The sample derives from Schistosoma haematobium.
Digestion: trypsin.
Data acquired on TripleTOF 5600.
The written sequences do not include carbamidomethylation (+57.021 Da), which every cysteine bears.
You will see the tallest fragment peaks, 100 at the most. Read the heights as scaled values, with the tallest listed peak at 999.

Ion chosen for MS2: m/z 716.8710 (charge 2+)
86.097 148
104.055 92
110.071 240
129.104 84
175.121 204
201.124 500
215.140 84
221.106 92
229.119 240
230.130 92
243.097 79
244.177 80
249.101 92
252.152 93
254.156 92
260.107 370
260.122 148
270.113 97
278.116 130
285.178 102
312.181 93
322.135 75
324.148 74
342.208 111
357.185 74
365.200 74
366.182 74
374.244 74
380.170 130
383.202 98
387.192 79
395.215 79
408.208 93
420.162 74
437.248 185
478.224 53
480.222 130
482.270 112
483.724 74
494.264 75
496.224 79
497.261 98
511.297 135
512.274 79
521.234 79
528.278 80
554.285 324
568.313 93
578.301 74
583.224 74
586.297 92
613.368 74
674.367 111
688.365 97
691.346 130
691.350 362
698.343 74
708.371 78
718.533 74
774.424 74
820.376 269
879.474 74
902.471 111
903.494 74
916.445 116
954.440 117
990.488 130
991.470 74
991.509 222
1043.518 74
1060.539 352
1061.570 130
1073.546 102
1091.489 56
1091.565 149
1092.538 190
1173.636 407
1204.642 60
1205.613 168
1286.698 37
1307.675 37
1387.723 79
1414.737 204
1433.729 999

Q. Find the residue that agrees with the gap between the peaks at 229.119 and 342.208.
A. The gap equals 113.089 and corresponds to leucine or isoleucine (L/I), which has a residue mass of 113.084.

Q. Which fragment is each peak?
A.
ion	m/z
y1	175.121
y2	312.181
y5	497.261
y6	554.285
y7	691.346
y8	820.376
y10	990.488
y11	1091.565
y12	1204.642
b2	229.119
b3	342.208
b6	613.368
b8	879.474
y3-NH3	366.182
y9-NH3	916.445
y11-H2O	1073.546
b5-H2O	482.270
a2	201.124
p-NH3++	708.371
imm L/I	86.097
imm H	110.071

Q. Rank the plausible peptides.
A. DLLTGLEHGGGAHR
Probability: 0.99

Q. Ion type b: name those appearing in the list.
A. b2, b3, b6 and b8.

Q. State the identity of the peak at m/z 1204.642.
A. The peak at m/z 1204.642 is the ion y12, which here means the last 12 residues (LTGLEHGGGAHR), charge 1+.

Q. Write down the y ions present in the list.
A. y1, y2, y5, y6, y7, y8, y10, y11 and y12.